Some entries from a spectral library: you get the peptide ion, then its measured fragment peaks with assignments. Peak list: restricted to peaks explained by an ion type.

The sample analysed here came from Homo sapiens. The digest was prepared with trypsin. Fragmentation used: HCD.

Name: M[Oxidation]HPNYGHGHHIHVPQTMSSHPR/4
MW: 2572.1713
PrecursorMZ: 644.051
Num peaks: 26
110.072 100 immonium H
175.119 10 y1
221.103 64 b2-CH4SO
226.119 17 internal-PQ
237.135 5 internal-HV
247.130 7 internal-HH-CO
257.107 6 a2
272.172 18 y2
275.125 11 internal-HH
285.101 45 b2
327.165 5 internal-PQT
496.264 6 y4
511.746 6 y9-H2O++
520.751 73 y9++
570.285 7 y10++
583.294 33 y5
592.744 9 b10++
714.336 29 y6
717.816 32 b12++
718.318 33 b12++ isotope
763.701 9 y20+++
767.350 28 b13++
767.849 33 b13++ isotope
815.383 45 y7
943.439 8 y8
1040.495 62 y9
Posterior probability: 99%